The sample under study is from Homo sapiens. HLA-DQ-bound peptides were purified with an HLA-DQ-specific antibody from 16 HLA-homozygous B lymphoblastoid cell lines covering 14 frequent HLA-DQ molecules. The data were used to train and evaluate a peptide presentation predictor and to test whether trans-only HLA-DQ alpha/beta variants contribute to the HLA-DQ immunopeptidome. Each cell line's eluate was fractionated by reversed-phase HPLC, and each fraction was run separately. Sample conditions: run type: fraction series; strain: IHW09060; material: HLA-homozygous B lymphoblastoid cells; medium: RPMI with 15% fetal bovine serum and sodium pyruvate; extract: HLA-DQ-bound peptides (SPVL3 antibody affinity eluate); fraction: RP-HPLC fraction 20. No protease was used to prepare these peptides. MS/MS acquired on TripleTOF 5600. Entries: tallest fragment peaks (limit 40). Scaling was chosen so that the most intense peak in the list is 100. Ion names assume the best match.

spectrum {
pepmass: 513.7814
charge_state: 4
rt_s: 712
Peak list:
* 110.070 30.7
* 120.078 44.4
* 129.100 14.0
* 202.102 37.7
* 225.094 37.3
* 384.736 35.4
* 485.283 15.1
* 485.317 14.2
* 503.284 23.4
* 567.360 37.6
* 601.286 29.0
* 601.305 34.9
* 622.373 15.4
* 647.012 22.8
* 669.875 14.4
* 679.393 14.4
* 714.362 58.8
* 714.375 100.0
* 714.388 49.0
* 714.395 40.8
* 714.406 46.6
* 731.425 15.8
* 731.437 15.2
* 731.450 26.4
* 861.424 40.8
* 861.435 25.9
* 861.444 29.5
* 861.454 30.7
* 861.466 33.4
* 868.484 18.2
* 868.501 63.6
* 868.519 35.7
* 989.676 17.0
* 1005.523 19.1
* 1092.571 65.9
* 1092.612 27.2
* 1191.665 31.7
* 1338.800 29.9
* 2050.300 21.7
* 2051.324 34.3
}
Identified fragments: H immonium 110.070, F immonium 120.078, int VRTK 485.317, y8++ 503.284, y16+++ 647.012, y11++ 669.875, b6 714.375, y6-NH3 714.406, y6 731.437, b7 861.444, y7 868.501, y9 1092.571, y10 1191.665
Match: LSRELDFVSHHVRTKLD
Probability: 0.90
Calculated monoisotopic mass: 2051.0912 Da
Precursor error: +2.6 ppm
Intensity explained: 39%
Cleavages seen: 7 of 16
Observed mass: 2051.096 Da
Residues the ladder does not order: S2-D6, V12-D17